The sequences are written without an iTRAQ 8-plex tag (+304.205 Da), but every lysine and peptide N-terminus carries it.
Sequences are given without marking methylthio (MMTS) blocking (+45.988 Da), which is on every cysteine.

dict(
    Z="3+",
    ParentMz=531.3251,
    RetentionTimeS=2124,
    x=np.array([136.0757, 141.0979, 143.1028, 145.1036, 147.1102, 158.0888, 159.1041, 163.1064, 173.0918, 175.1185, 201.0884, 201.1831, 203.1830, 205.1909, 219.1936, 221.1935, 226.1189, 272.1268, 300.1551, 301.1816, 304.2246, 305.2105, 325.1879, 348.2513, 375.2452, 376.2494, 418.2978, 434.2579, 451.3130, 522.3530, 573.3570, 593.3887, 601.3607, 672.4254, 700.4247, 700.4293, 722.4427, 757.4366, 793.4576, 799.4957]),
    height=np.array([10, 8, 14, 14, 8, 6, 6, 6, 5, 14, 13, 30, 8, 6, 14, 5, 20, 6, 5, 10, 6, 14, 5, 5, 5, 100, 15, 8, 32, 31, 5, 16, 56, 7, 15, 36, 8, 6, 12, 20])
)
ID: APQVVAEAAK (0.99)
Mods: only the fixed ones; Formula: C57[13C]14H122N18[15N]2O20; Monoisotopic mass: 1590.9555 Da; Mass error: -1.3 ppm; Explained intensity: 62%; Protein: H/ACA ribonucleoprotein complex subunit DKC1 (DKC1, O60832); Protein positions: 434-443; Precursor neutral mass: 1590.953 Da; Order not fixed by the main ion series: P2-Q3
Assigned peaks: b1 (376.2494); b3 (601.3607); b4 (700.4293); y1 (451.3130); y2 (522.3530); b5 (799.4957); internal PQ (226.1189); y3 (593.3887); tag ion (305.2105); internal AE (201.0884); y5 (793.4576); y4 (722.4427); a1 (348.2513); internal VAE (300.1551); internal PQV (325.1879); internal AE-CO (173.0918); a3 (573.3570)

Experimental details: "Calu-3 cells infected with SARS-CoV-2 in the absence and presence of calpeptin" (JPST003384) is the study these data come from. The biological source of the sample is Homo sapiens. Digested with trypsin. Acquisition was done on TripleTOF 5600.